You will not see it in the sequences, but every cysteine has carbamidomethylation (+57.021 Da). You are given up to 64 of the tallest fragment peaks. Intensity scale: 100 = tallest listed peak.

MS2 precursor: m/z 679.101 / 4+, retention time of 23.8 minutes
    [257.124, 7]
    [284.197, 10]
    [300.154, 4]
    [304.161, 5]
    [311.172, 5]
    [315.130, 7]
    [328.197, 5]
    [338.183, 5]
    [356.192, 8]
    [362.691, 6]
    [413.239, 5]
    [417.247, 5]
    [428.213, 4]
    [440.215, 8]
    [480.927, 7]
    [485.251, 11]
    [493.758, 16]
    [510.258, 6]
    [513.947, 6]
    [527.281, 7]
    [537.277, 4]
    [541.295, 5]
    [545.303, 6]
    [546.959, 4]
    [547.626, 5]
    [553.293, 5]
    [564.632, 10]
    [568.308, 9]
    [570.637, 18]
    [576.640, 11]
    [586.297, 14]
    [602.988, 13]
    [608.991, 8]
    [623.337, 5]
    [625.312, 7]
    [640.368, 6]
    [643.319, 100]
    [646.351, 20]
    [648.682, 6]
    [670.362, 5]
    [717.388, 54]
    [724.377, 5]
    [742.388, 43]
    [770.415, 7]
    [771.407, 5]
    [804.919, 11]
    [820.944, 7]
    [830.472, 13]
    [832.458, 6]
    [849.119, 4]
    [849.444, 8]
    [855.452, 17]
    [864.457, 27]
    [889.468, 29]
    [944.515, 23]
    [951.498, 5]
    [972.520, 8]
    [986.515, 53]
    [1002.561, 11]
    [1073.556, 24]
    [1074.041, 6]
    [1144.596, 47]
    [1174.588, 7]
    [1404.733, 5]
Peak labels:
311.17	b4+
338.18	y2+
362.69	y6-H2O++
440.22	b5+
480.93	b14+++
485.25	y3+
493.76	y8++
513.95	b15+++
537.28	y9++
547.63	b16+++
568.31	b6+
576.64	b17+++
586.30	y4+
608.99	b18+++
625.31	y5-H2O+
643.32	y5+
724.38	y6-H2O+
742.39	y6+
770.42	b15++
820.94	b16++
849.12	y23+++
855.45	b17-H2O++
864.46	b17++
986.52	y8+
1174.59	y10+
Peptide candidates:
* APAAEKPVEKPGHQVTSPFVGTFYR: 0.90
PTMs: none | Theoretical neutral mass: 2712.4024 Da | Explained intensity: 48% | Cleavages seen: 14 of 24 | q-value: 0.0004 | Precursor neutral mass: 2712.375 Da | Peptide ends: one end was not made by the enzyme | Stretches of unproven order: A1-P2, P7-Q14, Y24-R25

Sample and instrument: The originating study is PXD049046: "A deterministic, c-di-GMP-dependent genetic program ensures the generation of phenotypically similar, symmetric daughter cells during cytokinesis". Material from Myxococcus xanthus was analysed. Experimental condition: material: cells; treatment: biotin 100 µM and cephalexin 35 µg/ml; time: 4 h; medium: 1% CTT liquid medium; extract: streptavidin enrichment of biotinylated proteins, on-bead tryptic digest. Proteolysis was carried out with trypsin. The instrument in this experiment was Orbitrap Exploris 480; ions were fragmented by HCD.